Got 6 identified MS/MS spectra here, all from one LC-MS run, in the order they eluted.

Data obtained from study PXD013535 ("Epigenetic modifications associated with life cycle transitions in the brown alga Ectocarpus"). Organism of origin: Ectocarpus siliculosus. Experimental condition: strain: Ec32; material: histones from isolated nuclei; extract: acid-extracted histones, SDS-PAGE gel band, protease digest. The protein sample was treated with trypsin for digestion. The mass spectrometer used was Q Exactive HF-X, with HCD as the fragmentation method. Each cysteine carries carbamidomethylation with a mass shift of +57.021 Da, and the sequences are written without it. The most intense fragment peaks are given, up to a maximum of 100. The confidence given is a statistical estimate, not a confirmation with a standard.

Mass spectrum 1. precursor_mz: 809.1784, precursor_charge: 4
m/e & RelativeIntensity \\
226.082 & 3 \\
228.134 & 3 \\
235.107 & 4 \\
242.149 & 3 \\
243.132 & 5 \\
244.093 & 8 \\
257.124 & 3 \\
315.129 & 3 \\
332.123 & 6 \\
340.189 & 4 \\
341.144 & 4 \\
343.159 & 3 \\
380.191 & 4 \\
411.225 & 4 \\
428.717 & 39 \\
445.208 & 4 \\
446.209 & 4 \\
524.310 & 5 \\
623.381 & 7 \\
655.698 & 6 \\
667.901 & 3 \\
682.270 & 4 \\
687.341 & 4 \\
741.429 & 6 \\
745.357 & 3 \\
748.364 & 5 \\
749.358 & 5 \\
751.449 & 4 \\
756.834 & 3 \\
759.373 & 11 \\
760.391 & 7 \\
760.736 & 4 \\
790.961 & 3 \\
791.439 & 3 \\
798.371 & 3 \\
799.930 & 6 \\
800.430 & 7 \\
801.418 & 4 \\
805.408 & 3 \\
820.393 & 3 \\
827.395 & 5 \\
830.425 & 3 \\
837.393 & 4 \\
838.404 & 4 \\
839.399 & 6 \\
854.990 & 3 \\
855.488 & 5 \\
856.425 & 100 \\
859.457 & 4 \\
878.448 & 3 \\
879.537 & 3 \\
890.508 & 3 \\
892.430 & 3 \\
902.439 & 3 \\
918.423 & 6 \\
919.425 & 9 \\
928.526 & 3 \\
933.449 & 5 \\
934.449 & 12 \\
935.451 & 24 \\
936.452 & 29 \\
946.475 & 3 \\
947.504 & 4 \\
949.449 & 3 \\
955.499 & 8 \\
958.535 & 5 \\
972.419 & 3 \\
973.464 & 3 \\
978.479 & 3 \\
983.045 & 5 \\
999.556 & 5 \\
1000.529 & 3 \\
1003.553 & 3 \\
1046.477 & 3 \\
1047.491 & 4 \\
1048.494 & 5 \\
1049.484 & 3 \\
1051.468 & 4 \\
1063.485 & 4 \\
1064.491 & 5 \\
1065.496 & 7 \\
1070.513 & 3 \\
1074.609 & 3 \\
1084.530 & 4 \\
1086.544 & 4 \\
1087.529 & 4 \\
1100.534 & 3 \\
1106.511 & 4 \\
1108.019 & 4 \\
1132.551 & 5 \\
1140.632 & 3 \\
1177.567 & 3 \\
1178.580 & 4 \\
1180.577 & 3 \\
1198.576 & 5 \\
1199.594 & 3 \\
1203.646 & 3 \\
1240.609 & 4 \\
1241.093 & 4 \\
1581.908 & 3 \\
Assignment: APLELVGAKPGSTLFVQANAANEVPPNNASTR
ID confidence: 90%
Elemental formula: C141H229N41O46
Mass error: +0.1 ppm
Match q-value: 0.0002
Residues the ladder does not order: A1-E4, G7-A8, P10-F15, N19-A20, P26-R32
Peak labels: 228.134 VGA internal | 257.124 ANA internal | 315.129 ANE internal | 340.189 PLE internal | 343.159 NEV internal | 380.191 y7²⁺ | 411.225 b4 | 428.717 y8²⁺ | 524.310 b5 | 623.381 b6 | 741.429 b15²⁺ | 751.449 b8 | 759.373 y7 | 790.961 b16²⁺ | 827.395 y16²⁺ | 838.404 y8-H2O | 839.399 y8-NH3 | 854.990 b17²⁺ | 855.488 b17²⁺ isotope | 856.425 y8 | 879.537 b9 | 890.508 b18²⁺ | 955.499 y9 | 983.045 b20²⁺ | 1084.530 y10 | 1180.577 y11-H2O | 1198.576 y11

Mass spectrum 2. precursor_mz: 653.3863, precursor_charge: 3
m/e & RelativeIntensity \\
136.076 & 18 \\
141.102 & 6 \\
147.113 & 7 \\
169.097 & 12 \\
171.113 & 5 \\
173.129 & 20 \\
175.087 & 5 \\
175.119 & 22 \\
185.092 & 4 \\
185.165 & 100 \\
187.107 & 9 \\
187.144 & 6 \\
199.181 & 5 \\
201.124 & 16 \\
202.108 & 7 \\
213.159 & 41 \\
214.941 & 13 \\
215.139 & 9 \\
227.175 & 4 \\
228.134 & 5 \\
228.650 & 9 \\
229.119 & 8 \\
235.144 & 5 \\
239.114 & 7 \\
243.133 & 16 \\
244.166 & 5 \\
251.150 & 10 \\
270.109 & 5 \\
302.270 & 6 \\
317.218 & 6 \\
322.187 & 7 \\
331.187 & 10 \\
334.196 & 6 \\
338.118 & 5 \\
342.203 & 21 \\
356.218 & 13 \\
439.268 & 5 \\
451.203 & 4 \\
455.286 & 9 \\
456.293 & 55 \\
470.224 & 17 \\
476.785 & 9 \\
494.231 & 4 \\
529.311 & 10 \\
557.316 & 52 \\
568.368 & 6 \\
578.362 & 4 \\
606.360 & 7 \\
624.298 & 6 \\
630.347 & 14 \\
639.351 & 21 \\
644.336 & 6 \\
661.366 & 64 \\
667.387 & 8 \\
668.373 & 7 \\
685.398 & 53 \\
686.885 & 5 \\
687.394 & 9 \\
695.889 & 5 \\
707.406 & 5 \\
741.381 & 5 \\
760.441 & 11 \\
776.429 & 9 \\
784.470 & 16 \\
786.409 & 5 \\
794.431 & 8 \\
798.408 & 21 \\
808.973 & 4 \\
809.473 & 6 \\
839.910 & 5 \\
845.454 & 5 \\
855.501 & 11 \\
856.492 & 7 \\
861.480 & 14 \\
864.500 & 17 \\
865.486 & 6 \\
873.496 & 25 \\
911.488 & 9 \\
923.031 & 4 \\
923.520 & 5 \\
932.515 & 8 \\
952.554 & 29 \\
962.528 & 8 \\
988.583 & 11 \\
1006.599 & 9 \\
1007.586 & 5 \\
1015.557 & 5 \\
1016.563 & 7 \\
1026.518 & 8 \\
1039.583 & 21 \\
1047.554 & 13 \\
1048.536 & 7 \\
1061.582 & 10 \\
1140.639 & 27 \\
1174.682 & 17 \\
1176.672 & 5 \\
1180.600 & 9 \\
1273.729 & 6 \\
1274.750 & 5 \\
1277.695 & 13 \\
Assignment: LVELLIHTSPAVQTPALR
ID confidence: 99%
Elemental formula: C89H152N24O25
Mass error: +0.5 ppm
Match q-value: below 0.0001
Residues the ladder does not order: Q13-T14, P15-L17
Peak labels: 141.102 PA-CO internal | 169.097 PA internal | 171.113 AV internal | 175.119 y1 | 185.092 SP internal | 185.165 a2 | 199.181 LL-CO internal | 201.124 VE-CO internal | 213.159 b2 | 215.139 EL-CO internal | 227.175 LL internal | 228.134 VQ internal | 228.650 y4²⁺ | 229.119 VE internal | 239.114 HT internal | 243.133 EL internal | 251.150 IH internal | 334.196 y6-H2O²⁺ | 342.203 b3 | 356.218 ELL internal | 439.268 y4-NH3 | 455.286 b4 | 456.293 y4 | 476.785 y9²⁺ | 568.368 b5 | 630.347 y12-H2O²⁺ | 639.351 y12²⁺ | 667.387 y6-H2O | 668.373 y6-NH3 | 685.398 y6 | 686.885 y13-H2O²⁺ | 695.889 y13²⁺ | 784.470 y7 | 808.973 y15²⁺ | 809.473 y15²⁺ isotope | 855.501 y8 | 864.500 y16-H2O²⁺ | 873.496 y16²⁺ | 923.031 y17²⁺ | 952.554 y9 | 988.583 b9-H2O | 1006.599 b9 | 1039.583 y10 | 1140.639 y11 | 1174.682 b11 | 1277.695 y12
Likely also present: RETAVPSGLDATVPFLER/3 at m/z 653.35, with 661.366 y5 | 798.408 b8 | 861.480 y7 | 911.488 b9 | 932.515 y8 | 1026.518 b10

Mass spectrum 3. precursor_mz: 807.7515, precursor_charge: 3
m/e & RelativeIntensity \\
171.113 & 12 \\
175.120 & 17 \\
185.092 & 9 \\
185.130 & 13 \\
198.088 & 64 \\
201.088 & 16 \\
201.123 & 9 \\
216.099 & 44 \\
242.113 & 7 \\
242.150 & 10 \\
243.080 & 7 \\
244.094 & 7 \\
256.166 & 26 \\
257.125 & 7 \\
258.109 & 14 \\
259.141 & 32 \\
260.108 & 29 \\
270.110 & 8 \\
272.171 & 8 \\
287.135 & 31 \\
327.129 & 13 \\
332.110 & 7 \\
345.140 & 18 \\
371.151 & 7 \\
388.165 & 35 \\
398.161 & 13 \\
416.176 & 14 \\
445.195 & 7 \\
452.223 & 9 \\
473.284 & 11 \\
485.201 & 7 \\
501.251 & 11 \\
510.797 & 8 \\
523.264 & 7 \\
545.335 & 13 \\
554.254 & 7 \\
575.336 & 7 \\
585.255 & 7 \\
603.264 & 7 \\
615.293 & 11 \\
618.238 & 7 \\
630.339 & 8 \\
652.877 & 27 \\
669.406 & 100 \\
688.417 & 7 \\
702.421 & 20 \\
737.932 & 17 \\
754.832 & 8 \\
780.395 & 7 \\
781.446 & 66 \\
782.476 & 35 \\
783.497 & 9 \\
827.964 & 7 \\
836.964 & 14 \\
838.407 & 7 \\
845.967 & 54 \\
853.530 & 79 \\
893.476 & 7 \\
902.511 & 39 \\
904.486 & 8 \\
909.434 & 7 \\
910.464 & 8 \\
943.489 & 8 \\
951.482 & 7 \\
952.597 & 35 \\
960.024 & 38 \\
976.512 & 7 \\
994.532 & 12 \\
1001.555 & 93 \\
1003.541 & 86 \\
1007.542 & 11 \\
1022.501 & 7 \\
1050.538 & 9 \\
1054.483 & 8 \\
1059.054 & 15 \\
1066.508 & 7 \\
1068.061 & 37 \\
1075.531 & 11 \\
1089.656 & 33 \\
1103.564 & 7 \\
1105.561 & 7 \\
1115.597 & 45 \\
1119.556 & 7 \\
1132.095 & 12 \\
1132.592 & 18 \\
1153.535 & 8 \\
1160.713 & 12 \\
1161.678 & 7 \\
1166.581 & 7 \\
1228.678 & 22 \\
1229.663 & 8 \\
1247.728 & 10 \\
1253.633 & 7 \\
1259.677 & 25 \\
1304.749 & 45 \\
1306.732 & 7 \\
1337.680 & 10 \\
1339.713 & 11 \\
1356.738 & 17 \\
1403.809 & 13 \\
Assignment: ASGAESDLESAVGSAHVALPVALNR
ID confidence: 99%
Elemental formula: C102H169N31O37
Mass error: +1.3 ppm
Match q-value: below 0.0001
Residues the ladder does not order: A1-S2, S14-A15, A18-L19, P20-V21, A22-N24
Peak labels: 171.113 AV internal | 175.120 y1 | 185.130 AL internal | 198.088 b3-H2O | 201.088 AE internal | 216.099 b3 | 258.109 GAE internal | 259.141 a4 | 287.135 b4 | 332.110 ESD internal | 345.140 SGAE internal | 416.176 b5 | 445.195 ESDL internal | 473.284 y4 | 485.201 b6-H2O | 545.335 y10²⁺ | 618.238 b7 | 652.877 y13²⁺ | 669.406 y6 | 737.932 y15²⁺ | 781.446 y16²⁺ | 836.964 y17-H2O²⁺ | 845.967 y17²⁺ | 853.530 y8 | 902.511 y18²⁺ | 952.597 y9 | 960.024 y19²⁺ | 994.532 y20-H2O²⁺ | 1003.541 y20²⁺ | 1059.054 y21-H2O²⁺ | 1068.061 y21²⁺ | 1089.656 y10 | 1132.095 y23²⁺ | 1132.592 y23²⁺ isotope | 1247.728 y12 | 1304.749 y13 | 1403.809 y14

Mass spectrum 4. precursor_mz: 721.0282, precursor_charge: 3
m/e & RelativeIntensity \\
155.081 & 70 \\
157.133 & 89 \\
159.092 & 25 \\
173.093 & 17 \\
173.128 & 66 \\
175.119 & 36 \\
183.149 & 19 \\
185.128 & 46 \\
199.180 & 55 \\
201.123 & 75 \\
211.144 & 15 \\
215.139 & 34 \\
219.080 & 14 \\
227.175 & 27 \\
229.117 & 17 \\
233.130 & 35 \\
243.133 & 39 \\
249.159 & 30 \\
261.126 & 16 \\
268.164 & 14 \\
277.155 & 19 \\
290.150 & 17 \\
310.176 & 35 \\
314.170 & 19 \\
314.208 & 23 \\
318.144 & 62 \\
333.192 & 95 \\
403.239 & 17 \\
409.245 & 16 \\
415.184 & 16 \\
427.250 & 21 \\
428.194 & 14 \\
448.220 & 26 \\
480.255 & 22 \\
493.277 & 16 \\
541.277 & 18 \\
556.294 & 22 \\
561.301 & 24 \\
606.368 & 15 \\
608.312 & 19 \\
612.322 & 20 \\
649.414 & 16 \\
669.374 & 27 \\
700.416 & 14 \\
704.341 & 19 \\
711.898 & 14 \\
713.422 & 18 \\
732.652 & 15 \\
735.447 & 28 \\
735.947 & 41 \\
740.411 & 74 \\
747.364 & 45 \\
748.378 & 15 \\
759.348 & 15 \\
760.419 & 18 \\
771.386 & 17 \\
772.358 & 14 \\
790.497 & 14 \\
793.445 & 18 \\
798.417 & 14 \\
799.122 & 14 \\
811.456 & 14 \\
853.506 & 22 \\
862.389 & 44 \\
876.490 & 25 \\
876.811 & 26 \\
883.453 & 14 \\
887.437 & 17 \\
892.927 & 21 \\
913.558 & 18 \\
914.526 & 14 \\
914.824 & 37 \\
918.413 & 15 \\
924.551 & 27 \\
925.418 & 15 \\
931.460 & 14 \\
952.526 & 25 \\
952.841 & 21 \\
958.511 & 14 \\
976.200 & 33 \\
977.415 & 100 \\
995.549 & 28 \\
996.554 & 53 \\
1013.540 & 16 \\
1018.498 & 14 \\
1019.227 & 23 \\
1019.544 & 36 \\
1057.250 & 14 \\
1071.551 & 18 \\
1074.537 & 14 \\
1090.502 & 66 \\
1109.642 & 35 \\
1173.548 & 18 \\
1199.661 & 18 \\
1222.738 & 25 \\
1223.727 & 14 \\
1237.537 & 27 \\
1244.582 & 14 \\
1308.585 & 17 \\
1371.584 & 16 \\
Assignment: AIKPLGCLAM[+15.9949]IDDGELDWK
ID confidence: 99%
Elemental formula: C95H153N23O30S2
Mass error: +1.5 ppm
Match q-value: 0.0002
Residues the ladder does not order: A1-I2, K3-C7, G14-E15, W18-K19
Peak labels: 157.133 a2 | 159.092 imm(W) | 185.128 b2 | 268.164 PLG internal | 333.192 y2 | 415.184 DGEL internal | 427.250 b8²⁺ | 428.194 PLGC internal | 448.220 y3 | 541.277 PLGCL internal | 561.301 y4 | 740.411 b7 | 747.364 y6 | 862.389 y7 | 977.415 y8 | 1090.502 y9 | 1237.537 y10 | 1244.582 y11-CH4SO | 1308.585 y11

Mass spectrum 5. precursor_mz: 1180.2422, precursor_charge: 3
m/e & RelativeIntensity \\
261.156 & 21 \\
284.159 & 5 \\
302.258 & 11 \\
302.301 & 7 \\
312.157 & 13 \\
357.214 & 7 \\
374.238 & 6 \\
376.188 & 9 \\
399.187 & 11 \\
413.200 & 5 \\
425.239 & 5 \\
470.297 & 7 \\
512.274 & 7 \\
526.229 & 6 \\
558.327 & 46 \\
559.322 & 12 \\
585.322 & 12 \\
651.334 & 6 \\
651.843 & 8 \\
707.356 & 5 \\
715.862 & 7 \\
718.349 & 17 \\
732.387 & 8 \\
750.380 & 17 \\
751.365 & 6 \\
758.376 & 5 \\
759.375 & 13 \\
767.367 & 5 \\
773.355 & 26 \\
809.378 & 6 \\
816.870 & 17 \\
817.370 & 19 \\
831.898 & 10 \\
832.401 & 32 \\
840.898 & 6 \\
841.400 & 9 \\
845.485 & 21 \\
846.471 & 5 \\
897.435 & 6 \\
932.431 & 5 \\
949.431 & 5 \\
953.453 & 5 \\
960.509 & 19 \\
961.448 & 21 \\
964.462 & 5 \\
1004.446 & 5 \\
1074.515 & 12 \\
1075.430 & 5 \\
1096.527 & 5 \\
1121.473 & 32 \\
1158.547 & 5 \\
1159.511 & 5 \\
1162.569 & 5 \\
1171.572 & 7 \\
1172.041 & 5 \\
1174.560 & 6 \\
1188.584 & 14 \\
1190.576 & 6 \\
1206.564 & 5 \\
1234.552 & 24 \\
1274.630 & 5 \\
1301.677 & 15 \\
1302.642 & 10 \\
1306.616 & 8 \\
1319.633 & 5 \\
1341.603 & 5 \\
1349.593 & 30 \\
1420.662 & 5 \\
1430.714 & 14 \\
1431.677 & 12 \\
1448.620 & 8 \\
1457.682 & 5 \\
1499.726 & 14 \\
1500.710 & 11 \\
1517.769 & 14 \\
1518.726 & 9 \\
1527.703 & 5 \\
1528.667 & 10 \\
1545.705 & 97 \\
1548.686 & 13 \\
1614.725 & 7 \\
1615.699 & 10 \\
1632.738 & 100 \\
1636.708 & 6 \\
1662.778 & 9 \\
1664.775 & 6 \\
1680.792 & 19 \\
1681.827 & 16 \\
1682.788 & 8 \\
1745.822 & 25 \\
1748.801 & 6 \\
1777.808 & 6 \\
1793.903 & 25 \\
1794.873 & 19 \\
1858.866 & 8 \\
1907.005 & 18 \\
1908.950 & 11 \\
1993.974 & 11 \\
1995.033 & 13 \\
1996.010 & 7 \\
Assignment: KEVLDFIDGGNLESYLISPVDLCENCPSLNK
ID confidence: 99%
Elemental formula: C154H244N38O53S2
Mass error: +1.1 ppm
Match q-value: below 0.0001
Residues the ladder does not order: K1-V3, G9-N11, P19-V20, P27-S28, N30-K31
Peak labels: 261.156 y2 | 284.159 b5-H2O²⁺ | 312.157 PVD internal | 357.214 b3 | 374.238 y3 | 376.188 LDF internal | 399.187 SPVD internal | 425.239 PVDL internal | 470.297 b4 | 558.327 y5 | 585.322 b5 | 651.334 b12²⁺ | 707.356 b13-NH3²⁺ | 715.862 b13²⁺ | 718.349 y6 | 732.387 b6 | 750.380 b14-H2O²⁺ | 759.375 b14²⁺ | 773.355 y13²⁺ | 816.870 y14²⁺ | 817.370 y14²⁺ isotope | 831.898 b15-H2O²⁺ | 832.401 y7 | 840.898 b15²⁺ | 841.400 b15²⁺ isotope | 845.485 b7 | 897.435 b16²⁺ | 960.509 b8 | 961.448 y8 | 1121.473 y9 | 1171.572 b11-NH3 | 1174.560 parent-NH3³⁺ | 1188.584 b11 | 1234.552 y10 | 1301.677 b12 | 1349.593 y11 | 1430.714 b13 | 1499.726 b14-H2O | 1500.710 b14-NH3 | 1517.769 b14 | 1527.703 y13-H2O | 1528.667 y13-NH3 | 1545.705 y13 | 1614.725 y14-H2O | 1615.699 y14-NH3 | 1632.738 y14 | 1662.778 b15-H2O | 1680.792 b15 | 1745.822 y15 | 1793.903 b16 | 1907.005 b17 | 1993.974 b18

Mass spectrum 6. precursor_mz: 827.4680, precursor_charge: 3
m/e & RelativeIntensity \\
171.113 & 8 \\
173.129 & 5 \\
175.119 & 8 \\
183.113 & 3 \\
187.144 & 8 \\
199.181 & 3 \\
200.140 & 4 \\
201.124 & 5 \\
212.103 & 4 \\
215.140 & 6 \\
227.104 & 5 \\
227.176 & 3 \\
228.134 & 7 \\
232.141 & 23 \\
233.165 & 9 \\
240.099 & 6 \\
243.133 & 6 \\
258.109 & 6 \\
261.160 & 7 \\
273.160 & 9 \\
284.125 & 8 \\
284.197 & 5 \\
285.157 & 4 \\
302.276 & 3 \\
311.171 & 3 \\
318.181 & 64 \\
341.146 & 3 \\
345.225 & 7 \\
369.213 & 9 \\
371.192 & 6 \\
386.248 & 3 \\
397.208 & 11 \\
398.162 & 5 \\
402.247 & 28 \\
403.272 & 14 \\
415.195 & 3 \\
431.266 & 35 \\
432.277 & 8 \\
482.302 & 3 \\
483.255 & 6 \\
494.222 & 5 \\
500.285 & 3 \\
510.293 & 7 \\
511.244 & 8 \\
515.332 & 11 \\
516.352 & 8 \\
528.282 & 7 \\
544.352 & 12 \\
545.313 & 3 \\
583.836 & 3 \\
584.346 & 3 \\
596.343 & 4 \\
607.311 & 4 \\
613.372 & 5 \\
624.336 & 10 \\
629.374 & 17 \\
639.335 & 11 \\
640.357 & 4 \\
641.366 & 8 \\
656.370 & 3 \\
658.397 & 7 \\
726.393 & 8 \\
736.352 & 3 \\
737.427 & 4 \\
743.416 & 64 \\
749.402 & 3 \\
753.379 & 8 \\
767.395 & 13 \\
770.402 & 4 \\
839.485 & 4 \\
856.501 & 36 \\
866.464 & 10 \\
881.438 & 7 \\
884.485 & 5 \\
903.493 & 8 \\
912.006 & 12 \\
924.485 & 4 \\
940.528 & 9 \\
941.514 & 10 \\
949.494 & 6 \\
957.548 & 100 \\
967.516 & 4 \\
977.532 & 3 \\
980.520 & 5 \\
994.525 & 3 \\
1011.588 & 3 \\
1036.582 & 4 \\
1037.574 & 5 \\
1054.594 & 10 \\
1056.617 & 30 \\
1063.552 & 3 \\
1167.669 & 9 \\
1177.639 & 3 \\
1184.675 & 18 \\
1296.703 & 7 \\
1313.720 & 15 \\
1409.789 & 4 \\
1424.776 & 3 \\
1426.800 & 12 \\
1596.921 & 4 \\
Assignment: GLFIINPEGILEQVTINNLGIGR
ID confidence: 99%
Elemental formula: C112H186N30O33
Mass error: +0.9 ppm
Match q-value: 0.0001
Residues the ladder does not order: G1-L2, P7-E8
Peak labels: 171.113 b2 | 173.129 VT-CO internal | 175.119 y1 | 183.113 VT-H2O internal | 187.144 TI-CO internal | 199.181 II-CO internal | 200.140 IN-CO internal | 201.124 VT internal | 212.103 NP internal | 215.140 TI internal | 227.104 PE internal | 227.176 II internal | 228.134 IN internal | 232.141 y2 | 233.165 LF-CO internal | 240.099 EQ-H2O internal | 243.133 LE internal | 258.109 EQ internal | 261.160 LF internal | 284.125 PEG internal | 284.197 GIL internal | 285.157 NLG internal | 318.181 b3 | 341.146 NPE internal | 345.225 y3 | 371.192 LEQ internal | 397.208 PEGI internal | 402.247 y4 | 403.272 a4 | 431.266 b4 | 510.293 PEGIL internal | 515.332 y5 | 516.352 a5 | 544.352 b5 | 583.836 y11-H2O²⁺ | 629.374 y6 | 639.335 PEGILE internal | 641.366 b6-NH3 | 658.397 b6 | 726.393 y7-NH3 | 743.416 y7 | 856.501 y8 | 884.485 b8 | 903.493 y17-NH3²⁺ | 912.006 y17²⁺ | 924.485 b9-NH3 | 940.528 y9-NH3 | 941.514 b9 | 957.548 y9 | 1036.582 b10-H2O | 1037.574 b10-NH3 | 1054.594 b10 | 1056.617 y10 | 1167.669 b11 | 1184.675 y11 | 1313.720 y12 | 1409.789 y13-NH3 | 1424.776 b13 | 1426.800 y13 | 1596.921 y15